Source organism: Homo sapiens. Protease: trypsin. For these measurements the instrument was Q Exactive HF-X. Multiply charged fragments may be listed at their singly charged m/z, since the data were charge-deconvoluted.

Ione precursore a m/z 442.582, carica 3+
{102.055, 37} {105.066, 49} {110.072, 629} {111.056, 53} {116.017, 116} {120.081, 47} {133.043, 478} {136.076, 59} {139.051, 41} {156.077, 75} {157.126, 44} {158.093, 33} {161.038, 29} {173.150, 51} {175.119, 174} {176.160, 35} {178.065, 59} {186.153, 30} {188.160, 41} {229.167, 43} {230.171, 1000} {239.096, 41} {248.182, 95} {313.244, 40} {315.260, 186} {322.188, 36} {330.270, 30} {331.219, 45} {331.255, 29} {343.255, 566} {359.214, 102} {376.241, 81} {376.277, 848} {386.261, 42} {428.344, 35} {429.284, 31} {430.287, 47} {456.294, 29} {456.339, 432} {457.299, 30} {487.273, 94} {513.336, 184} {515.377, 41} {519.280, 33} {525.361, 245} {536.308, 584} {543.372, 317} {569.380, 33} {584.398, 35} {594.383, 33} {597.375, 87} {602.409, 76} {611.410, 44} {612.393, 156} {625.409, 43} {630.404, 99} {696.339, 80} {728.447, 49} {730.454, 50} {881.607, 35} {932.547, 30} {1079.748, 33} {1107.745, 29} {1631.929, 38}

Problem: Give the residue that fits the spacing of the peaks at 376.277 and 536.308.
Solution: Gap of 160.031 observed, consistent with residue mass 160.031 for cysteine (C) with carbamidomethylation.

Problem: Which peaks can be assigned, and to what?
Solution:
376.277: y1 +K(+229.16)
536.308: y2 +C(+57.02)
696.339: y3 +C(+57.02)
343.255: b1 +(+229.16)-I
456.339: b2 +L
543.372: b3 +S
630.404: b4 +S
519.280: y2-NH3
525.361: b3-H2O
612.393: b4-H2O
315.260: a1
428.344: a2
515.377: a3
602.409: a4
133.043: C(cam) immonium
230.171: cleaved tag

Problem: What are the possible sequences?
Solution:
- (+229.16)-ILSSC(+57.02)C(+57.02)K(+229.16): almost certain

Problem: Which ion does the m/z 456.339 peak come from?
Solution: The ion observed at m/z 456.339 is b2. It represents the first 2 residues (IL), charge 1+.